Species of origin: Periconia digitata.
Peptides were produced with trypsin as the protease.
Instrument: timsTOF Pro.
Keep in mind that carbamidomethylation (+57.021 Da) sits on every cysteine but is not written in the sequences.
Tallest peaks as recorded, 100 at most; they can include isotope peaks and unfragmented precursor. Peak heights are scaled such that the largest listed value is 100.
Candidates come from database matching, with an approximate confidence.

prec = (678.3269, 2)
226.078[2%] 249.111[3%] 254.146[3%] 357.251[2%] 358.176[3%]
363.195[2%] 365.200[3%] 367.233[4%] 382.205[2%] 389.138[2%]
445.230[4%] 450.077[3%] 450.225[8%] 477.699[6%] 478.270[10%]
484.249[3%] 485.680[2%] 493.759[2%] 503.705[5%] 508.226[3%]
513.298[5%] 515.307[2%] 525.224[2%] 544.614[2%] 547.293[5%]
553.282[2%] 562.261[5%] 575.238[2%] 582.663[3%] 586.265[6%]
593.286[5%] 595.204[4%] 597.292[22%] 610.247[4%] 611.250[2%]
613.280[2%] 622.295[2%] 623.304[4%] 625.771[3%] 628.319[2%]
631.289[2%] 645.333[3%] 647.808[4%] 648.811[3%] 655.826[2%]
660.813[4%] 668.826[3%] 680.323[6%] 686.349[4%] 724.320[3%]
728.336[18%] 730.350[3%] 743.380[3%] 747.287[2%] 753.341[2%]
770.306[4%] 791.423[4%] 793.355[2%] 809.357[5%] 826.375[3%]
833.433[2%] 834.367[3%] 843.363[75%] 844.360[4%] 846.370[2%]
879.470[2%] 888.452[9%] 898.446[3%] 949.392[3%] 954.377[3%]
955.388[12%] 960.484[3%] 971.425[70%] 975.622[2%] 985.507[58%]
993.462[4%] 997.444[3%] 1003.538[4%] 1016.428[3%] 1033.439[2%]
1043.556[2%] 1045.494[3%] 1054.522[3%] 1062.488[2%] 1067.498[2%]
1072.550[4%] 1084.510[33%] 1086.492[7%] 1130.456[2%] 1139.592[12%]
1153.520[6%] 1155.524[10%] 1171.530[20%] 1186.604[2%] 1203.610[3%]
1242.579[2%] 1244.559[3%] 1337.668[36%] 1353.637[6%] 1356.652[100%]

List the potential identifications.
LASLQDMFSSTR
Confidence: firm

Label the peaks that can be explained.
254.146: b3-18 | 363.195: y3 | 367.233: b4-18 | 450.225: y4 | 477.699: y8-17^2+ | 513.298: b5 | 586.265: y10^2+ | 597.292: y5 | 613.280: y11-17^2+ | 628.319: b6 | 728.336: y6 | 843.363: y7 | 844.360: y7 M+1 | 954.377: y8-17 | 971.425: y8 | 993.462: b9 | 1062.488: b10-18 | 1067.498: y9-17 | 1084.510: y9 | 1153.520: y10-18 | 1171.530: y10 | 1242.579: y11

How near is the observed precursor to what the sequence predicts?
-11.7 ppm, based on a calculated m/z of 678.3348.

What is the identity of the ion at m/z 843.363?
m/z 843.363: y7, the last 7 residues (DMFSSTR), charge 1+.

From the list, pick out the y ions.
y3, y4, y5, y6, y7, y8, y9, y10 and y11.

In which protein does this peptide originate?
Grh/CP2 DB domain-containing protein (PDIGIT_LOCUS12134, A0A9W4UPZ0), residues 527 to 538.